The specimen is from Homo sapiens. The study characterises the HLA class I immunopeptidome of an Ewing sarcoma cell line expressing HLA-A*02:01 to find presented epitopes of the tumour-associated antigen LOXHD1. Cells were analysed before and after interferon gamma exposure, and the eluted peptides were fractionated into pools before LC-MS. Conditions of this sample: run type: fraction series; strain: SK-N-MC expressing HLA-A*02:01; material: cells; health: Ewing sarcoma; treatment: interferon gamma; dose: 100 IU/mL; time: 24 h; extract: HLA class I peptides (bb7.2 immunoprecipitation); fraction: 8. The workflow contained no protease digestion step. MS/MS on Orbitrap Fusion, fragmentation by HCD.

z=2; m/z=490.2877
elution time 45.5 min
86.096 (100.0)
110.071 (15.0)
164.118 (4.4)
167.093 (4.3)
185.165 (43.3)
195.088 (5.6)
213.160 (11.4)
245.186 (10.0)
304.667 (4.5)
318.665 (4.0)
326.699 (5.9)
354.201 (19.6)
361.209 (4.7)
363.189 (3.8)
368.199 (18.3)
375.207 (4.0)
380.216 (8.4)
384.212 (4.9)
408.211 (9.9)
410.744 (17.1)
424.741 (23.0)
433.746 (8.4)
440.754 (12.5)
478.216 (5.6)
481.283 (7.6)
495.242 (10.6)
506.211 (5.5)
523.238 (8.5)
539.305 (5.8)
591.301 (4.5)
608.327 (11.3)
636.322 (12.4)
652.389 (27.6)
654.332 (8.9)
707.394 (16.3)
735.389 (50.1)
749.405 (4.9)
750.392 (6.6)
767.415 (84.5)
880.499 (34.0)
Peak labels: 86.096 [imm L/I], 767.415 [y7], 735.389 [b7], 185.165 [a2], 880.499 [y8], 652.389 [y6], 424.741 [b8^2+], 368.199 [b7^2+], 707.394 [a7], 110.071 [imm H], 440.754 [y8^2+], 213.160 [b2], 245.186 [y2], 408.211 [internal GRGH], 481.283 [prec-H2O^2+], 750.392 [y7-NH3], 326.699 [y6^2+], 195.088 [internal GH], 749.405 [y7-H2O], 384.212 [y7^2+], 167.093 [internal GH-CO], 375.207 [y7-H2O^2+]
Likeliest peptide: VLDGRGHLL
Certainty: firm, 99%
Modifications: none; Precursor error: -0.2 ppm; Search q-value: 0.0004; Protein's organism: Homo sapiens